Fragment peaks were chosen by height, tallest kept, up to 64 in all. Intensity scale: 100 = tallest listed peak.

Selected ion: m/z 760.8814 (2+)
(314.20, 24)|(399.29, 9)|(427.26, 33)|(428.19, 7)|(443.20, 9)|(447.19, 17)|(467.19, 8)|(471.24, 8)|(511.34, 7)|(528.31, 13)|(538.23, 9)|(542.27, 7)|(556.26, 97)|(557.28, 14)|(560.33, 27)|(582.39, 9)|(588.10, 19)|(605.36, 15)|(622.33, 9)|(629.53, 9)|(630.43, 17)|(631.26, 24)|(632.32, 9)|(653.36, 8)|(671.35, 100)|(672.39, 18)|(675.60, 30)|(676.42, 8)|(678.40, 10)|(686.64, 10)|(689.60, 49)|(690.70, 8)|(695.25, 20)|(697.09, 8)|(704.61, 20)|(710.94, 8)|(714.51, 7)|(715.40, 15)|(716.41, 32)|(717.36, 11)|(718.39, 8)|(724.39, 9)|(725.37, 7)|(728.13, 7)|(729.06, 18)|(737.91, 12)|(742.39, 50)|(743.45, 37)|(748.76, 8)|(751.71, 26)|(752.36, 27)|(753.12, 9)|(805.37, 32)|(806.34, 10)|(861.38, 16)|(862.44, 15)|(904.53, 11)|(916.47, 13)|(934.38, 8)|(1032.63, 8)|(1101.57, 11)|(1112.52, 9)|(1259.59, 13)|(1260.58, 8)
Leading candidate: GANDMKVSLGKC[Carbamidomethyl]QL (prob. 99%)
Modifications: carbamidomethylation on C12; Error: -0.3 ppm; Explained intensity: 15%; Backbone bonds with an ion: 7 of 13; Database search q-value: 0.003; Species: Homo sapiens; Order taken from the database: G1-A2, N3-D4, S8-L9, G10-K11, C12-L14
Fragment ions: 471.24: b5-H2O; 582.39: y10++; 605.36: y5; 697.09: y12++; 716.41: b7; 717.36: b7 isotope; 805.37: y7; 806.34: y7 isotope; 904.53: y8; 916.47: b9; 1032.63: y9; 1101.57: b11

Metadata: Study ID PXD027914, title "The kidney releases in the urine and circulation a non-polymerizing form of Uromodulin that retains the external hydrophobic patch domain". The sample was taken from Homo sapiens. Sample conditions: method: Orbitrap Fusion Lumos, chymotrypsin digest, CID. Protease used: chymotrypsin. Fragmentation technique: CID. Fragment m/z values are accurate only to about 0.5.